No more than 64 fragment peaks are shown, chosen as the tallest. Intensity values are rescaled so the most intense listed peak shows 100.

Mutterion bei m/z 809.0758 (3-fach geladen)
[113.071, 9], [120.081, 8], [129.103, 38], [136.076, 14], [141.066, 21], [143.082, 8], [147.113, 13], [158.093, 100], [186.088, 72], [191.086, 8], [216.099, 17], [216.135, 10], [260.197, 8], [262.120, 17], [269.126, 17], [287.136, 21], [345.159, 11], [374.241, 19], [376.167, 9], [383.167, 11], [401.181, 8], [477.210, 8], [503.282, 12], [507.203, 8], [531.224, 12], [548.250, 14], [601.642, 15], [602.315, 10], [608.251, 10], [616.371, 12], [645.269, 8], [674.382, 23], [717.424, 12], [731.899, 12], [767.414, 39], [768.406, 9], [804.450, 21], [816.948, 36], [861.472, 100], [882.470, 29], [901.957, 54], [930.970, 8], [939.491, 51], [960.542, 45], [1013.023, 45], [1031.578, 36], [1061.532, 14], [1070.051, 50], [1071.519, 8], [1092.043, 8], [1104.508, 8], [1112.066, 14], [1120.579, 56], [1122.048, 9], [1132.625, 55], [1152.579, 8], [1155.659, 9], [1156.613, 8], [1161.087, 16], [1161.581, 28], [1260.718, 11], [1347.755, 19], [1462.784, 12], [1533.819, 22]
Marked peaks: 147.113 (y1 +K), 260.197 (y2 +L), 374.241 (y3 +N), 503.282 (y4 +E), 616.371 (y5 +L), 717.424 (y6 +T), 804.450 (y7 +S), 861.472 (y8 +G), 960.542 (y9 +V), 1031.578 (y10 +A), 1132.625 (y11 +T), 1260.718 (y12 +K), 1347.755 (y13 +S), 674.382 (y13²⁺), 1462.784 (y14 +D), 731.899 (y14²⁺), 1533.819 (y15 +A), 767.414 (y15²⁺), 816.948 (y16²⁺ +V), 882.470 (y17²⁺ +M), 939.491 (y18²⁺ +N), 1013.023 (y19²⁺ +F), 1070.051 (y20²⁺ +N), 1120.579 (y21²⁺ +T), 186.088 (b2 +NA), 287.136 (b3 +T), 401.181 (b4 +N), 548.250 (b5 +F), 129.103 (y1-H2O), 930.970 (y18-NH3²⁺), 1061.532 (y20-NH3²⁺), 1112.066 (y21-NH3²⁺), 269.126 (b3-H2O), 383.167 (b4-H2O), 531.224 (b5-NH3), 645.269 (b6-NH3), 158.093 (a2), 216.099 (internal TN), 216.135 (internal SK), 262.120 (internal NF), 345.159 (internal NMV), 376.167 (internal NFN), 477.210 (internal TNFN), 507.203 (internal NFNM), 120.081 (immonium F)
Peptide matches: {"NATNFNMVADSKTAVGSTLENLK": "99%"}
Modified residues: none
Formula: C102H169N29O37S
Calculated monoisotopic mass: 2424.1955 Da
Mass error: +4.2 ppm
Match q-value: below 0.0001
From protein: Nigerythrin (ngr, P30820)
Observed mass: 2424.206 Da
Order not fixed by the main ion series: N1-A2

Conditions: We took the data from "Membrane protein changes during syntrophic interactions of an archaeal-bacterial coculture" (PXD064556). Organisms in this study: Nitratidesulfovibrio vulgaris str. Hildenborough and Methanococcus maripaludis S2. Sample conditions: material: whole cells; medium: CCMA medium, anaerobic, 37 °C; time: stationary phase. Enzyme: trypsin. Measured on Orbitrap Exploris 480 (HCD).